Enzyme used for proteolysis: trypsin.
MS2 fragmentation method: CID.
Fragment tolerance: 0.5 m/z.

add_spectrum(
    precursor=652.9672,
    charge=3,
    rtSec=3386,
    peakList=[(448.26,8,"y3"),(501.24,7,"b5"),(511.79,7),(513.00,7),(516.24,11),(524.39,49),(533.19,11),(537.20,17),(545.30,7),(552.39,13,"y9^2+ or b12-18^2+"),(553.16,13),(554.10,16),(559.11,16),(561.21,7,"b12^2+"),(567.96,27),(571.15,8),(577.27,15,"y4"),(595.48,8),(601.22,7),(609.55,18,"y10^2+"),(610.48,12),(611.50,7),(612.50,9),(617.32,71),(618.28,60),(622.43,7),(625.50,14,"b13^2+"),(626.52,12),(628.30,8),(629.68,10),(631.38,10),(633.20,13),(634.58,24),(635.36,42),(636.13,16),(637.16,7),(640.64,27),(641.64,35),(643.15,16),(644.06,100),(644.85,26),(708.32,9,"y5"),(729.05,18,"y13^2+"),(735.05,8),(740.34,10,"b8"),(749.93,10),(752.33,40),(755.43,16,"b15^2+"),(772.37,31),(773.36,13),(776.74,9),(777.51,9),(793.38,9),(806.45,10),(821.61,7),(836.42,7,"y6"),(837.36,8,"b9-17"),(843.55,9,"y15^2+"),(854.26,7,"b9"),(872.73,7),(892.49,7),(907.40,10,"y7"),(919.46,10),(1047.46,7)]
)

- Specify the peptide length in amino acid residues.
  18 residues.

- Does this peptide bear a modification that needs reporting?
  Yes, it bears carbamidomethylation on C17.

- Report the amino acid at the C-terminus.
  R (arginine).

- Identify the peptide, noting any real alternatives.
  GDVNDPAANPVAQMELC(+57.02)R (0.99)

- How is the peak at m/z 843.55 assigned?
  The annotation at m/z 843.55 is y15^2+, which stands for the last 15 residues (NDPAANPVAQMELCR), charge 2+.

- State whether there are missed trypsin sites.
  It has none.